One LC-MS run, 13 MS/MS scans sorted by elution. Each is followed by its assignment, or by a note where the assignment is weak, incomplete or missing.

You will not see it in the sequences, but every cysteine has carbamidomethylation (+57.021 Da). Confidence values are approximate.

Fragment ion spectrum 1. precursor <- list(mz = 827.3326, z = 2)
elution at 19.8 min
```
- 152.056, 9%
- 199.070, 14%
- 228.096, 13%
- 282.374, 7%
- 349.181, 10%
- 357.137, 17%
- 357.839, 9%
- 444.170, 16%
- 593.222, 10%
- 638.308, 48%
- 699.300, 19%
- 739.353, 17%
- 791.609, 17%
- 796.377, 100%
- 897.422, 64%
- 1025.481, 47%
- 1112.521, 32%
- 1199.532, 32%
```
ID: TGS(ph)ESSQTGTSTTSSR (75%); T(ph)GSESSQTGTSTTSSR (20%)
Peak labels under the best match: 228.096 b3-H3PO4, 349.181 y3, 357.137 b4-H3PO4, 444.170 b5-H3PO4, 638.308 y6, 739.353 y7, 796.377 y8, 897.422 y9, 1025.481 y10, 1112.521 y11

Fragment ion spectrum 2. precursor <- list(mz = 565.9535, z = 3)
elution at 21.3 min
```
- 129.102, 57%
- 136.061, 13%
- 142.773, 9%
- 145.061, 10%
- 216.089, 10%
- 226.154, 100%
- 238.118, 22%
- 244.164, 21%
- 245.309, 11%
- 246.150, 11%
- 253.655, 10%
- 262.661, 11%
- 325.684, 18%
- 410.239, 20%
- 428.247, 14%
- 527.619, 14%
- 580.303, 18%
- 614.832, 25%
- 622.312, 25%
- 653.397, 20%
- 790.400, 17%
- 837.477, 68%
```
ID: GSPKPS(ph)PQPSPKPSPK (85%)
Backbone bonds with an ion: 5 of 15
Peak labels: 129.102 y1-H2O, 145.061 b2, 226.154 y2-H2O, 244.164 y2, 410.239 y4-H2O, 428.247 y4, 614.832 y12-H3PO4++, 653.397 y6, 837.477 y8

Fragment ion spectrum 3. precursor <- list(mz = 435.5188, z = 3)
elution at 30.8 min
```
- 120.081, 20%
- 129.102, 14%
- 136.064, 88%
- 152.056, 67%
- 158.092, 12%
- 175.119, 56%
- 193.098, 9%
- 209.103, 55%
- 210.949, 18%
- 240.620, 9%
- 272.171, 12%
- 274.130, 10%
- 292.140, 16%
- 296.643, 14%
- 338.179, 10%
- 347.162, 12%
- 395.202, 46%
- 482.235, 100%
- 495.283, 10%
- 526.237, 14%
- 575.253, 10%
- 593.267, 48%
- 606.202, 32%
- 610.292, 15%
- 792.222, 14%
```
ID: AHT(ph)FSAQSGYR (80%); AHTFS(ph)AQSGYR (15%)
Peak labels under the best match: 120.081 imm. F, 158.092 y1-NH3, 175.119 y1, 209.103 b2, 292.140 b3-H3PO4, 296.643 y5-H2O++, 338.179 y2, 395.202 y3, 482.235 y4, 526.237 b5-H3PO4, 593.267 y5-NH3, 606.202 b5-H2O, 610.292 y5

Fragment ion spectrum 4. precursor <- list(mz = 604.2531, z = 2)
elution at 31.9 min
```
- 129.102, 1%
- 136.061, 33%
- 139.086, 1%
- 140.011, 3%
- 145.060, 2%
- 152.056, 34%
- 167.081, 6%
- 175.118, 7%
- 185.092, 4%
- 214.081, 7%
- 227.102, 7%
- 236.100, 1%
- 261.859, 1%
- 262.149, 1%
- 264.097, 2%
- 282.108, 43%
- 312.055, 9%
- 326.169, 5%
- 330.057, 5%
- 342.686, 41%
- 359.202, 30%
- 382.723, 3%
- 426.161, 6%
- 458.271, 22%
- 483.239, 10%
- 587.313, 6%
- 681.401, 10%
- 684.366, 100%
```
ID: SGS(ph)PDPEVPSR (99%)
Backbone bonds with an ion: 8 of 10
Peak labels: 145.060 b2, 167.081 PS-H2O internal, 175.118 y1, 185.092 PS internal, 214.081 b3-H3PO4, 227.102 PE internal, 262.149 y2, 312.055 b3, 326.169 PEV internal, 342.686 y6++, 359.202 y3, 426.161 b5-H3PO4, 458.271 y4, 483.239 y9-H3PO4++, 587.313 y5, 684.366 y6

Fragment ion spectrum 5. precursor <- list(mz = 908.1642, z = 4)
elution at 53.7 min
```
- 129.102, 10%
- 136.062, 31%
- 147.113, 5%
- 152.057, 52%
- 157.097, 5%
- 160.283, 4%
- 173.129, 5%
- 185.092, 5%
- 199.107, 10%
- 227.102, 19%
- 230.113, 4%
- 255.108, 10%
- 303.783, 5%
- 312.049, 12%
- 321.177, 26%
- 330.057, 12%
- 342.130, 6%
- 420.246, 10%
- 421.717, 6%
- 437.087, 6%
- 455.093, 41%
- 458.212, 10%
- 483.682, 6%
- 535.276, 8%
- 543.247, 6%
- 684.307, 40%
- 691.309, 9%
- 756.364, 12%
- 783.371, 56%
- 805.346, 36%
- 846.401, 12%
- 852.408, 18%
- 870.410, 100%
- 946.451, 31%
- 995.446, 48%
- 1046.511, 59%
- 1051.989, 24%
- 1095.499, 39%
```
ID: DRWPEVSPEDTQSLSLSEES(ph)PSKETSLDVSSK (35%); DRWPEVSPEDTQSLSLSEESPSKETS(ph)LDVSSK (20%); DRWPEVSPEDTQSLSLSEESPS(ph)KETSLDVSSK (15%); DRWPEVSPEDTQSLSLSEESPSKET(ph)SLDVSSK (10%)
Peak labels under the best match: 129.102 y1-H2O, 147.113 y1, 157.097 SP-CO internal, 185.092 SP internal, 199.107 PE-CO internal, 227.102 PE internal, 230.113 TQ internal, 255.108 b2-NH3, 321.177 y3, 342.130 PED internal, 420.246 y4, 458.212 b3, 535.276 y5, 684.307 b5, 783.371 b6, 846.401 y16-H3PO4++, 852.408 b7-H2O, 870.410 b7, 946.451 y18-H3PO4++, 995.446 y18++, 1046.511 y20-H3PO4++, 1051.989 y19++, 1095.499 y20++

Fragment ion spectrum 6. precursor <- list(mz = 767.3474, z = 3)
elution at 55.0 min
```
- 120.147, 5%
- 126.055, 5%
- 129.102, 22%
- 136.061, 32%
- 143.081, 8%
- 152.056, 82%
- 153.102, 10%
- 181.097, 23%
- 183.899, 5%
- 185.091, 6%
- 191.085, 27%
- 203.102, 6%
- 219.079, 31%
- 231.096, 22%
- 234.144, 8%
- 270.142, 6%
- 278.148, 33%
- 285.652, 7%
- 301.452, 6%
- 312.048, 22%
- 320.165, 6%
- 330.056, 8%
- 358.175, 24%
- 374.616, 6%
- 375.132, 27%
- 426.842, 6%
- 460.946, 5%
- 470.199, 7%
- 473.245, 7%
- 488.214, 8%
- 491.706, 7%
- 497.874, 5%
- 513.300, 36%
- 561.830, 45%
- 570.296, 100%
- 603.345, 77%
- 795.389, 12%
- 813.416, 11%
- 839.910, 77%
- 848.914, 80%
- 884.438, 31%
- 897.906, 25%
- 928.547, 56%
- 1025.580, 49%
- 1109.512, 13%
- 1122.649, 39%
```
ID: SMSSIPPYPASSLAS(ph)SSPPGSGR (30%); SMSSIPPYPASSLASSS(ph)PPGSGR (10%); SMSSIPPYPASSLASS(ph)SPPGSGR (5%); SMSSIPPYPASS(ph)LASSSPPGSGR (5%)
Peak labels under the best match: 191.085 a2, 219.079 b2, 285.652 y6++, 320.165 y7-H2O++, 358.175 PPY internal, 375.132 b4-H2O, 473.245 y5, 488.214 b5-H2O, 491.706 y10++, 570.296 y6, 848.914 y18-H3PO4++, 897.906 y18++

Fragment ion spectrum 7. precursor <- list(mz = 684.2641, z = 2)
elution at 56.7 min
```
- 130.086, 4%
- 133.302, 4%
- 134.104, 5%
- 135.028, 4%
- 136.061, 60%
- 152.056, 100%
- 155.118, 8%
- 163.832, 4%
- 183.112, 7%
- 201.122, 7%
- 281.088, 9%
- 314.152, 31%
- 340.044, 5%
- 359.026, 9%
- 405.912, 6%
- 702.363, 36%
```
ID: S(ph)LMSS(ph)PEDLTK (55%); S(ph)LMS(ph)SPEDLTK (30%)
Peak labels under the best match: 130.086 y1-NH3, 183.112 b2-H3PO4, 281.088 b2, 314.152 b3-H3PO4, 702.363 y6

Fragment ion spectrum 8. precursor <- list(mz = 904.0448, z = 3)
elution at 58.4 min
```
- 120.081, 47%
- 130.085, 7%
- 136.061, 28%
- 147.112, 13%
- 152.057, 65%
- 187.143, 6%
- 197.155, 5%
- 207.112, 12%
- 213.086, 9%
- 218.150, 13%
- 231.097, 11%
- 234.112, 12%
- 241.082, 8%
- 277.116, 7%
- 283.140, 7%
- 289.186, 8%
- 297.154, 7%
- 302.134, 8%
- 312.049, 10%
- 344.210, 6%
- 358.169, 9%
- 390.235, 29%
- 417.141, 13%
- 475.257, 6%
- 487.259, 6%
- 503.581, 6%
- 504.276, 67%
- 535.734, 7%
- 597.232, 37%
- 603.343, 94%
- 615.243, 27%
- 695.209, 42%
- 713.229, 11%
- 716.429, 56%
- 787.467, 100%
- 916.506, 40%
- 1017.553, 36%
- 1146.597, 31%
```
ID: MSES(ph)PTPCSGSSFEETEALVNTAAK (70%); MS(ph)ESPTPCSGSSFEETEALVNTAAK (15%); MSESPT(ph)PCSGSSFEETEALVNTAAK (5%)
Peak labels under the best match: 120.081 imm. F, 130.085 y1-NH3, 147.112 y1, 213.086 ET-H2O internal, 218.150 y2, 231.097 ET internal, 277.116 FE internal, 289.186 y3, 302.134 TEA internal, 358.169 NTAA internal, 390.235 y4, 417.141 b4-H3PO4, 504.276 y5, 603.343 y6, 615.243 b6-H3PO4, 695.209 b6-H2O, 716.429 y7, 787.467 y8, 916.506 y9, 1017.553 y10, 1146.597 y11

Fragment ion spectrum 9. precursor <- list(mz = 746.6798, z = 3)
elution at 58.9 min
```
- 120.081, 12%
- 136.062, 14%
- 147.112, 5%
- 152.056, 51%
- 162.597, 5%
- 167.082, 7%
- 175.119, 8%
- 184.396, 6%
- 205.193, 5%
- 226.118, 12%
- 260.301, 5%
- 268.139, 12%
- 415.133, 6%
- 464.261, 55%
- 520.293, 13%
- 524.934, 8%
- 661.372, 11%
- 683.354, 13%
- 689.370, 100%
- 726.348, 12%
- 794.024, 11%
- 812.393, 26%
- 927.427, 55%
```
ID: (pyro)-QRPVPQPSS(ph)ASLDEYTLMR (30%); (pyro)-QRPVPQPS(ph)SASLDEYTLMR (30%); (pyro)-QRPVPQPSSAS(ph)LDEYTLMR (25%)
Peak labels under the best match: 175.119 y1, 226.118 PQ internal, 268.139 b2, 464.261 b4, 520.293 y4, 683.354 y5, 689.370 b6, 726.348 y13-H3PO4++, 812.393 y6, 927.427 y7

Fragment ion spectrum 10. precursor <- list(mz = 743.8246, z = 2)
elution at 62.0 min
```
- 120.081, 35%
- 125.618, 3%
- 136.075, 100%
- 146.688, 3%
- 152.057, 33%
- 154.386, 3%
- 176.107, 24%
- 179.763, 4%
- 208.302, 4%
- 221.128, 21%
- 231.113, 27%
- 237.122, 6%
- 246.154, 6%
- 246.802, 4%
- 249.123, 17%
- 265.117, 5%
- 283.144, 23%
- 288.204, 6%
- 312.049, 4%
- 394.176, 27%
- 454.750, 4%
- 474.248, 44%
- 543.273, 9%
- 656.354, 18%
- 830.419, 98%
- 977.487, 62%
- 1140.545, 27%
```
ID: FTYFSSLS(ph)PMAR (90%)
Backbone bonds with an ion: 3 of 11
Peak labels: 120.081 imm. F, 136.075 imm. Y, 221.128 a2, 231.113 b2-H2O, 237.122 TY-CO internal, 246.154 y2, 249.123 b2, 265.117 TY internal, 394.176 b3-H2O, 474.248 y4, 543.273 y5-H3PO4, 656.354 y6-H3PO4, 830.419 y8-H3PO4, 977.487 y9-H3PO4, 1140.545 y10-H3PO4

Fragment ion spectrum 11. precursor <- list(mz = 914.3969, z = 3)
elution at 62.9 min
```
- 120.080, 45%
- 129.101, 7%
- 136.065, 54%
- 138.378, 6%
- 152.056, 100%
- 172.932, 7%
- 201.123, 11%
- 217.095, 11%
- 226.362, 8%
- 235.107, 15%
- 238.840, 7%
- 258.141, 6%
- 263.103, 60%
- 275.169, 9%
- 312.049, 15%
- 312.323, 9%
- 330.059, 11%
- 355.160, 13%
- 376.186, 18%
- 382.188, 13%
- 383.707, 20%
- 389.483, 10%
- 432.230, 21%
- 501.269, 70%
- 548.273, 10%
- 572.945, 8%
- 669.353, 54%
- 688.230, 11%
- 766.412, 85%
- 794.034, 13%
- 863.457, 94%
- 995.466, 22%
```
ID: FDIYDPFHPTDEAYS(ph)PPPAPEQK (90%)
Backbone bonds with an ion: 7 of 22
Peak labels: 120.080 imm. F, 129.101 y1-H2O, 235.107 a2, 258.141 y2-NH3, 263.103 b2, 275.169 y2, 355.160 PEQ internal, 376.186 b3, 382.188 PFH internal, 383.707 y7++, 432.230 y8++, 501.269 y4, 548.273 y10-H3PO4++, 669.353 y6, 766.412 y7, 863.457 y8, 995.466 y18-H3PO4++

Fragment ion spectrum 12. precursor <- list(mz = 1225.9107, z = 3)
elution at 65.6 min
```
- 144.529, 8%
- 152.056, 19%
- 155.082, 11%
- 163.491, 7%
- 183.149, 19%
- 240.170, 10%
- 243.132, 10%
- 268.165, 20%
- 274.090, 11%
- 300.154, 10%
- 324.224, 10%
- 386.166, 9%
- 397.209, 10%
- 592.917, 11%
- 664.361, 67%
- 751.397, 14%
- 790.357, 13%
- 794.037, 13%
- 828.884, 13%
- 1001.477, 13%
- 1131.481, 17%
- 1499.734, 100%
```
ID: KLDDQSEDEALELEGPLIT(ph)PGSGSIYSSPGLYSK (45%)
Peak labels: 155.082 GP internal, 243.132 LE internal, 268.165 GPL internal, 300.154 LEG internal, 386.166 PGSGS internal, 397.209 y3, 664.361 y6, 751.397 y7, 1001.477 y9, 1131.481 b10, 1499.734 y15

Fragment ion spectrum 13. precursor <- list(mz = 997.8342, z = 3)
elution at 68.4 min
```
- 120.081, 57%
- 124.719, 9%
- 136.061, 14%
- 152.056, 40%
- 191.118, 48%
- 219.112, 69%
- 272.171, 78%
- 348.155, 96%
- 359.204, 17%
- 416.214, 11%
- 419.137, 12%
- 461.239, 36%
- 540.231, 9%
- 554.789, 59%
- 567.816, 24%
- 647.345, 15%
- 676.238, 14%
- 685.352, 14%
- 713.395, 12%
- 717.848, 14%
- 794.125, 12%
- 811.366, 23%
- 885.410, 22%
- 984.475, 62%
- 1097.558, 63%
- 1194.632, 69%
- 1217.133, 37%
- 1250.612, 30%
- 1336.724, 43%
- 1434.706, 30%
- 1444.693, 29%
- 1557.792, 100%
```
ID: FAELPEFRPEEVLPSPTLQS(ph)LATSPR (45%); FAELPEFRPEEVLPSPTLQSLATS(ph)PR (25%); FAELPEFRPEEVLPSPTLQSLAT(ph)SPR (20%)
Peak labels under the best match: 120.081 imm. F, 191.118 a2, 219.112 b2, 272.171 y2, 348.155 b3, 359.204 y3, 461.239 b4, 713.395 y7-H3PO4, 717.848 y13++, 811.366 y7, 1217.133 y22-H3PO4++, 1250.612 y11, 1336.724 y13-H3PO4, 1434.706 y13, 1444.693 b12, 1557.792 b13

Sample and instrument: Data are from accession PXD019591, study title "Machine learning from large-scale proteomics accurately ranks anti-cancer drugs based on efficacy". The origin of the sample is Homo sapiens. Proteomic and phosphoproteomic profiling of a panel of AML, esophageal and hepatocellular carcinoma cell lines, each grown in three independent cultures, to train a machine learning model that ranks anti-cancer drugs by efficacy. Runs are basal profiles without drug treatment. Sample conditions: material: cancer cell line. Protein cleavage by trypsin. The spectra were recorded on Q Exactive Plus.